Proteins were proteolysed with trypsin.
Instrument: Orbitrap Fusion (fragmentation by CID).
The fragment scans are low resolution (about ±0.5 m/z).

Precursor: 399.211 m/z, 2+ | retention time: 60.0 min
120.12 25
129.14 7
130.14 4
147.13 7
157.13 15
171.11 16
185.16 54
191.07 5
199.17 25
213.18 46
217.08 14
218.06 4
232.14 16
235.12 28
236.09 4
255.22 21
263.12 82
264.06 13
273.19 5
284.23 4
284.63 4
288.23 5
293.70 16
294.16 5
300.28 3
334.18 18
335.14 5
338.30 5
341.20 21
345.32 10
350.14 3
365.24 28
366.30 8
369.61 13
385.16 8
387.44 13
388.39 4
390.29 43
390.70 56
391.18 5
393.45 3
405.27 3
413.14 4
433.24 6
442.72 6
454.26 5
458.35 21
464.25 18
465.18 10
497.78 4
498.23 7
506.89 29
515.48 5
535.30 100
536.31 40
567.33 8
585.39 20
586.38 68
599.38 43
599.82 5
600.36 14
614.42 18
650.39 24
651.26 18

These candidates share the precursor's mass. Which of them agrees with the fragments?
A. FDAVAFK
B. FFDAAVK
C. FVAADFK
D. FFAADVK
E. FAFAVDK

FDAVAFK, listed as A. Matches (b and y ions) = 10 for A, 4 for B, 4 for C, 5 for D and 6 for E.

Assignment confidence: 99%
Matched peaks: 129.14 [y1-18], 147.13 [y1], 235.12 [a2], 263.12 [b2], 294.16 [y2], 334.18 [b3], 365.24 [y3], 366.30 [y3 iso1], 390.70 [parent-18^2], 405.27 [a4], 433.24 [b4], 464.25 [y4], 535.30 [y5], 536.31 [y5 iso1], 650.39 [y6]